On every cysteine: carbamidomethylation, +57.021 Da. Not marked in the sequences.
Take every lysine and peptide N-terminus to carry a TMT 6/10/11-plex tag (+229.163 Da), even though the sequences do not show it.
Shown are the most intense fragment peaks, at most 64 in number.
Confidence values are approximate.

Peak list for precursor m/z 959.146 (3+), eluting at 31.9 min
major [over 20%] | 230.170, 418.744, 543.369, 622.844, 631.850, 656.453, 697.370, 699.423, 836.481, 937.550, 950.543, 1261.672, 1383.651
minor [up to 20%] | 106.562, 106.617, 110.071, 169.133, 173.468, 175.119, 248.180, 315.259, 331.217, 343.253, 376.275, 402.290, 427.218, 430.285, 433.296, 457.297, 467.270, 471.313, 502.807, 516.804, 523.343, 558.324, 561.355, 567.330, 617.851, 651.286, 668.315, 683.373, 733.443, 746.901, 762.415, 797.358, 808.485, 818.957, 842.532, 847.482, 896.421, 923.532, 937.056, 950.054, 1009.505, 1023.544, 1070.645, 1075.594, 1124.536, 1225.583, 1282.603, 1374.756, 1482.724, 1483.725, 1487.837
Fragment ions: 110.071 -> Imm-H; 175.119 -> y1; 230.170 -> tag ion; 315.259 -> a1; 343.253 -> b1; 418.744 -> b5++; 427.218 -> PVTE internal; 467.270 -> b6++; 471.313 -> b2; 516.804 -> b7++; 558.324 -> b8-H2O++; 567.330 -> b8++; 622.844 -> b9-H2O++; 631.850 -> b9++; 651.286 -> y4-NH3; 668.315 -> y4; 697.370 -> b10++; 699.423 -> b4; 746.901 -> b11++; 797.358 -> y5; 808.485 -> a5; 836.481 -> b5; 896.421 -> y6; 1009.505 -> y7; 1124.536 -> y8; 1225.583 -> y9; 1282.603 -> y10; 1383.651 -> y11; 1482.724 -> y12; 1483.725 -> y12 iso1
First choice: LQVEHPVTEMVTGTDLVEW[Dioxidation]QFR 0.85 or none of these 0.15
Molecular formula: C125[13C]4H200N31[15N]O40S; Calculated monoisotopic mass: 2874.4425 Da; Matched intensity: 47%; Bond coverage: 18 of 21; Taxon: Chaetomium thermophilum; Measured neutral mass: 2874.416 Da

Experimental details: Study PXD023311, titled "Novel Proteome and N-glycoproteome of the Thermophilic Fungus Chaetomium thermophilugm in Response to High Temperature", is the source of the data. The sample analysed here came from Thermochaetoides thermophila. Conditions of this sample: strain: CGMCC 3.17990; material: mycelium; medium: CCM medium; time: 3 days growth; temperature: 30, 50 and 55 °C mixed in one TMT set; fraction: 2. Proteolytic enzyme: trypsin. Precursors were fragmented using HCD; instrument: Q Exactive Plus.